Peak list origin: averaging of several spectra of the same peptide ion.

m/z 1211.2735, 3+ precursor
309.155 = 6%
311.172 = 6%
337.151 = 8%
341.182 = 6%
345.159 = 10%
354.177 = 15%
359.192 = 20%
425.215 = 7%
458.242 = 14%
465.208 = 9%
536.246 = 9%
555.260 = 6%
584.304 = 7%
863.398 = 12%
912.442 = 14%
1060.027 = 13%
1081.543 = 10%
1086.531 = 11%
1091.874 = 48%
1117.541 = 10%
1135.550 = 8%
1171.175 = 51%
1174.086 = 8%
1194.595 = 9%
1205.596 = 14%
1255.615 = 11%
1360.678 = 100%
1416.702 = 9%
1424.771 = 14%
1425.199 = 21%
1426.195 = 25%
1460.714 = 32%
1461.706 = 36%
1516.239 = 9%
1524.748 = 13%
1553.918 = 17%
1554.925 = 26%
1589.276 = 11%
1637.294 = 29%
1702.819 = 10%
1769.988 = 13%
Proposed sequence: TKEPGAQAEPLYLDVMTALAEAFNNGERETLPR
Certainty: 90%
Other possibilities: none
Explained intensity: 55%
Bond coverage: 9 of 32
Organism: Escherichia coli
Ion assignments:
- b3-H2O, 341.182
- PGAQ internal, 354.177
- b3, 359.192
- PGAQA internal, 425.215
- b6, 584.304
- b9, 912.442
- y19²⁺, 1060.027
- y30³⁺, 1091.874
- y20²⁺, 1117.541
- y21²⁺, 1174.086
- prec-NH3³⁺, 1205.596
- y22²⁺, 1255.615
- y24²⁺, 1360.678
- y25-NH3²⁺, 1416.702
- y25²⁺, 1425.199
- y26²⁺, 1460.714
- y27-NH3²⁺, 1516.239
- y27²⁺, 1524.748
- y30²⁺, 1637.294

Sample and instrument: Material from Escherichia coli was analysed. Fragmented by HCD.